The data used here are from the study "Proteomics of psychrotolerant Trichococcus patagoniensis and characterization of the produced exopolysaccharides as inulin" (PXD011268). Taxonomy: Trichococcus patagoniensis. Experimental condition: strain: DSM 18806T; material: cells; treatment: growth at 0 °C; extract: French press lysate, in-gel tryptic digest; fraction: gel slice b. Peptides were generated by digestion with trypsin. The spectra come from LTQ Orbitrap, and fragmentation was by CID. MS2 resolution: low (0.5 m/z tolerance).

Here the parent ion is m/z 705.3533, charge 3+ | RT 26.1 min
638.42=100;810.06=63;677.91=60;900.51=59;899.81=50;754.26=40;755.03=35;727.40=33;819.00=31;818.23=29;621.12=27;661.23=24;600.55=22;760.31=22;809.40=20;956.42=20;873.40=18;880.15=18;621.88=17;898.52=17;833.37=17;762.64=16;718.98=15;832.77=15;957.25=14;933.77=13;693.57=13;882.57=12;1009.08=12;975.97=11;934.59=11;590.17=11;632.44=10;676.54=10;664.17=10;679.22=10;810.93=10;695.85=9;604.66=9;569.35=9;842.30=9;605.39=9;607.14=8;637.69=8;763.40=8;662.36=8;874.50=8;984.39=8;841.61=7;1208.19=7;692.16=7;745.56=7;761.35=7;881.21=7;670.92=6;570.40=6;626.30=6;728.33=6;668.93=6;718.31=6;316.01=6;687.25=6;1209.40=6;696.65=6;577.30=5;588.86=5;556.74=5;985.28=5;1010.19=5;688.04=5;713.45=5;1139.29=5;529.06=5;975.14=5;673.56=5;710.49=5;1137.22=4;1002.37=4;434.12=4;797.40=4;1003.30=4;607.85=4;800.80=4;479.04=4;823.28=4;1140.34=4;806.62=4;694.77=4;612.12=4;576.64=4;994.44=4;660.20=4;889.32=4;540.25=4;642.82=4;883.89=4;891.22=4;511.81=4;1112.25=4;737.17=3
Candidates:
1) SDLYQAC(+57.02)HHELVASALATK [99%]
Modified residues: carbamidomethylation on C7
Monoisotopic mass: 2113.0262 Da
Mass error: +5.6 ppm
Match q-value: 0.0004
Source protein: 6-phospho-beta-glucosidase (C8U37_11915, A0A2T5IDS9)
Protein positions: 196-214
Order taken from the database: C7-H9, S14-A15, T18-K19
Assigned peaks: 638.42 = y12(2+) or y17(3+) | 677.91 = b11(2+) | 899.81 = y16(2+) | 754.26 = y14(2+) | 727.40 = b12(2+) | 818.23 = y15(2+) | 621.12 = b10(2+) | 661.23 = y7 | 600.55 = y16(3+) | 760.31 = y8 | 809.40 = y15-H2O(2+) | 956.42 = y17(2+) | 873.40 = y9 | 898.52 = b16(2+) | 762.64 = b13(2+) | 718.98 = y13(2+) | 832.77 = b15-H2O(2+) | 933.77 = b17(2+) | 590.17 = y6 | 676.54 = y18(3+) | 842.30 = b15(2+) | 607.14 = b5 | 662.36 = y7 iso1 | 874.50 = y9 iso1 | 761.35 = y8 iso1 | 316.01 = b3 | 556.74 = b9(2+) | 1002.37 = y10 | 479.04 = b4 | 660.20 = b6-H2O | 1112.25 = b9